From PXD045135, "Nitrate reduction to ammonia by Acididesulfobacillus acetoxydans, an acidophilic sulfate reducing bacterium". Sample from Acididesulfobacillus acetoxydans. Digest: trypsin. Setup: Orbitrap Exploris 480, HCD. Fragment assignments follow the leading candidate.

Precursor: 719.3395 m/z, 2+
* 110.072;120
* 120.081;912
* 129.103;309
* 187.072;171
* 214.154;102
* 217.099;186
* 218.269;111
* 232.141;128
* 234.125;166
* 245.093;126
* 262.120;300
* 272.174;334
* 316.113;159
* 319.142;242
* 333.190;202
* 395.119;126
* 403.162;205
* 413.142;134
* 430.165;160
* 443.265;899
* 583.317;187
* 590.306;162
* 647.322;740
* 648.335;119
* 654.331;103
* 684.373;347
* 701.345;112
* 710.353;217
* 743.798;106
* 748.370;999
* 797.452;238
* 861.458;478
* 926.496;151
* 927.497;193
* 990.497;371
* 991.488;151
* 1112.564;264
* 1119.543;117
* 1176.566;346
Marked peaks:
imm(F) 120.081
y1-H2O 129.103
internal GE 187.072
a2 234.125
b2-NH3 245.093
b2 262.120
internal GEE 316.113
b3 319.142
y4 443.265
y5 590.306
y6 647.322
y7-CH4SO 684.373
y7 748.370
y8-CH4SO 797.452
y8 861.458
y9-CH4SO 926.496
y9 990.497
y11-CH4SO 1112.564
y10 1119.543
y11 1176.566
Likeliest peptide: FNGEELTGM(ox)PAQK
Estimated probability: 0.99
Modified residues: oxidation on M9 | Calculated mass: 1436.6606 Da | Precursor mass error: +2.7 ppm | Bonds covered: 8 of 12 | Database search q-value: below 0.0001 | Organism: Acididesulfobacillus acetoxydans | Precursor neutral mass: 1436.664 Da | Stretches of unproven order: F1-N2, P10-K13